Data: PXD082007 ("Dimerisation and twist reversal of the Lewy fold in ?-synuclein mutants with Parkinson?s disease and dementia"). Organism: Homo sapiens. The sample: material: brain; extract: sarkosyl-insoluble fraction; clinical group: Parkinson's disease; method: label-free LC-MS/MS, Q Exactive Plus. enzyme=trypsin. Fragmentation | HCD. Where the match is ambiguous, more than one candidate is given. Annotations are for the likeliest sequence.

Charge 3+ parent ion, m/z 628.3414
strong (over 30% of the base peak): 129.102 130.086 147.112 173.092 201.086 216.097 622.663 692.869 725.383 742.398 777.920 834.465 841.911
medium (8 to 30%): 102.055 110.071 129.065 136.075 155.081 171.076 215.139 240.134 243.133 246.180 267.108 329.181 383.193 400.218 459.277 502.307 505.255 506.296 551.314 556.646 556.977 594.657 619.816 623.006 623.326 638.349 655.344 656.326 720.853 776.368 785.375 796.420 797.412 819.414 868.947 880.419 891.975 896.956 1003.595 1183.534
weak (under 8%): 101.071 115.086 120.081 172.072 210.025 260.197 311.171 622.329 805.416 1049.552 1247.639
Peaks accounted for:
102.055	E immonium
110.071	H immonium
129.102	y1-H2O
130.086	y1-NH3
136.075	Y immonium
147.112	y1
216.097	b2
246.180	y2
267.108	int(HE)
311.171	b3-H2O
329.181	b3
383.193	b7 2+
400.218	b4
502.307	y8 2+
506.296	y4
556.646	y14 3+
556.977	y14 3+ iso1
594.657	y15 3+
622.329	precursor-H2O 3+
622.663	precursor-NH3 3+
692.869	y11 2+
742.398	y12 2+
777.920	y13 2+
819.414	b14 2+
834.465	y14 2+
868.947	b15 2+
880.419	b8
1003.595	y8
Match: TNLAVHEDKNRVPYVK, 99%
Mods: none
Matched intensity: 56%
Bonds covered: 10 of 15
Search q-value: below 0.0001
Neutral mass: 1882.002 Da
Probably mixed in: AEIEEKGSDGAASSYQLK, charge 3, m/z 628.31; its peaks: b2 201.086, y2 260.197, y4 551.314, y5 638.349, y6 725.383, y7 796.420